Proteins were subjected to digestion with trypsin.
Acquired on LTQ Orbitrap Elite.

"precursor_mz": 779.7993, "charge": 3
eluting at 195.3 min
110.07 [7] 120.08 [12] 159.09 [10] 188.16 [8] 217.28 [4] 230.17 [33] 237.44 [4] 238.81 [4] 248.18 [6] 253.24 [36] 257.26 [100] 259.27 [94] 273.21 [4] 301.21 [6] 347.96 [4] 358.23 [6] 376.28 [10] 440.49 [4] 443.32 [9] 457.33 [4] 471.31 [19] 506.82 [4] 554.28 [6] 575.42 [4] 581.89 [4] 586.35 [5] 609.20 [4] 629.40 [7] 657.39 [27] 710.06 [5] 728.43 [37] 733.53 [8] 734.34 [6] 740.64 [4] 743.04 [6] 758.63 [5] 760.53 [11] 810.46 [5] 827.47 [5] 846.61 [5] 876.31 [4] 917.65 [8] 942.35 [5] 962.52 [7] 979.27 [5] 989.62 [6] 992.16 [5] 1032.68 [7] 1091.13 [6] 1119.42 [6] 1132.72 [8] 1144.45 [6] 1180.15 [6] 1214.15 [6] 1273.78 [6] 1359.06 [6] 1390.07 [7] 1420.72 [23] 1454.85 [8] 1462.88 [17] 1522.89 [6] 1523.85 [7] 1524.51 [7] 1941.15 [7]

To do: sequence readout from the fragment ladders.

Precursor m/z 779.7993 at 3+ works out to 2336.376 Da neutral mass.

Here is the y series, read from the C-terminus and starting from water plus a proton (19.018):
y1 376.28: +357.26 = K(+229.16)
y2 733.53: +357.25 = K(+229.16)
y3 846.61: +113.08 = L/I
y4 917.65: +71.04 = A
y5 1032.68: +115.03 = D
y? 1462.88: +430.20 = a stretch of undetermined residues
From the last y ion to the intact peptide (MH+): 874.50 = a stretch of undetermined residues

b series, read from the N-terminus, beginning at a proton (1.007):
b1 301.21: +300.20 = A with the terminal +229.16
b2 358.23: +57.02 = G
b3 471.31: +113.08 = L/I
b4 657.39: +186.08 = W
b5 728.43: +71.04 = A
b7 962.52: +234.09 = a mass that would fit A + Y, or F + S
b? 1420.72: +458.20 = a stretch of undetermined residues

b 728.43 plus y 1462.88 differs from the neutral mass plus two protons by 147.08 = F
b 962.52 plus y 1462.88 differs from the neutral mass plus two protons by 87.01 = S
b 962.52 plus y 1032.68 differs from the neutral mass plus two protons by 343.19 = a stretch of undetermined residues

Combined: [+229.1629]-AGLWAFS(343.19 Da)DALK[+229.1629]K[+229.1629]. These steps give only the mass of each gap. L = Leu or Ile.

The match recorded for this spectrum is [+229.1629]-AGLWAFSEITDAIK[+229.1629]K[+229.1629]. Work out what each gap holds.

- EIT: calculated 343.174, observed 343.19
Total: 2336.371 Da calculated, 2336.376 Da from the precursor.

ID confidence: almost certain
Labelled peaks:
728.43: b5+
230.17: intact tag
657.39: b4+
1420.72: b11+
471.31: b3+
1462.88: y9+
120.08: F immonium
159.09: W immonium
376.28: y1+
443.32: a3+
917.65: y4+
733.53: y2+
629.40: a4+
962.52: b7+
1032.68: y5+
301.21: b1+
358.23: b2+
846.61: y3+
273.21: a1+